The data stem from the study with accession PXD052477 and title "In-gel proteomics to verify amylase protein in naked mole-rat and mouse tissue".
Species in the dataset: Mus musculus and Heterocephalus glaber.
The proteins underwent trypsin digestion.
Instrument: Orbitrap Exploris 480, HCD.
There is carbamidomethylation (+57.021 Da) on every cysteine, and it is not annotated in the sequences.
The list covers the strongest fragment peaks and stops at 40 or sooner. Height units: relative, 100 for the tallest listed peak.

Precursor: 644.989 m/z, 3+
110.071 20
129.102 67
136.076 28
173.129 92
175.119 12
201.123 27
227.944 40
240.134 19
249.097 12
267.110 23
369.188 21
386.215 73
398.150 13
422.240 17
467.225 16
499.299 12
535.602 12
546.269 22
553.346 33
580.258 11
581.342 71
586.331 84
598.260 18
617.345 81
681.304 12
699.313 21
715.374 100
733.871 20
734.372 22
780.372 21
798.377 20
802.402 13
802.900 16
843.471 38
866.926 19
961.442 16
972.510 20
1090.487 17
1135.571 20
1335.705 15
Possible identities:
  TVEHMTVYEKESIPNR, probability 0.99
Matched intensity: 72%; Bonds covered: 13 of 15; From protein: Glycerophosphocholine cholinephosphodiesterase ENPP6 (Enpp6, Q8BGN3); Observed mass: 1931.945 Da; Order taken from the database: T1-V2, P14-N15
Explained peaks: 715.37 [y6] | 173.13 [a2] | 586.33 [y5] | 386.22 [y3] | 843.47 [y7] | 136.08 [imm(Y)] | 201.12 [b2] | 267.11 [internal EH] | 734.37 [y12++ 13C] | 780.37 [b7-H2O] | 699.31 [b6] | 369.19 [y3-NH3] | 733.87 [y12++] | 798.38 [b7] | 1135.57 [y9] | 972.51 [y8] | 110.07 [imm(H)] | 866.93 [y14++] | 598.26 [b5] | 422.24 [y7++] | 1090.49 [b9] | 961.44 [b8] | 802.90 [y13++ 13C] | 467.23 [b4] | 1335.71 [y11] | 398.15 [internal EHM] | 802.40 [y13++] | 499.30 [y4] | 681.30 [b6-H2O] | 249.10 [internal EH-H2O] | 175.12 [y1] | 580.26 [b5-H2O]